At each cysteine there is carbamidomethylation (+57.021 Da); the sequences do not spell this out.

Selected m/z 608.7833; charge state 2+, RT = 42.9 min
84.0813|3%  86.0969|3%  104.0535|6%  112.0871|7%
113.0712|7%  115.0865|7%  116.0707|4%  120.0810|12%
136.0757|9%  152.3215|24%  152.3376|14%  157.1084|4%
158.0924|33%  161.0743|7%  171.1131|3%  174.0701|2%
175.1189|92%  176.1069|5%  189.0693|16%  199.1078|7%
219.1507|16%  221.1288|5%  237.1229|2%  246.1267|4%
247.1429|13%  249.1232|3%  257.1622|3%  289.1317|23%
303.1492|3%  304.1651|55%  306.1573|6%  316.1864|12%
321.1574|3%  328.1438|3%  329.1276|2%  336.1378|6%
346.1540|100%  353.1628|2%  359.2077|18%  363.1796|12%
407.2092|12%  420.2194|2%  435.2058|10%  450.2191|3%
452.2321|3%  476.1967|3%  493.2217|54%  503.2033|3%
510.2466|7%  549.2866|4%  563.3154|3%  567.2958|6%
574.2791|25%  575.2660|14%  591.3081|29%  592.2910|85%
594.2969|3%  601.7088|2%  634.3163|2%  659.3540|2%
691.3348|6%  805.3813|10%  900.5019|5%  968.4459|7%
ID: FTYNGS[+27.9949]VSASR - moderate
Precursor neutral mass: 1215.552 Da
Peak identities: 112.09 is R-NH3 immonium; 120.08 is F immonium; 136.08 is Y immonium; 157.11 is y1-H2O; 158.09 is y1-NH3; 175.12 is y1; 221.13 is a2; 249.12 is b2; 420.22 is y4; 634.32 is y6; 691.33 is y7; 805.38 is y8; 968.45 is y9

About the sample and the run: Species of origin: Segatella baroniae B14. Sample details: strain: B14; material: cells; medium: M2-B. The enzyme used for digestion was trypsin. MS instrument: Q Exactive HF | fragmentation: HCD.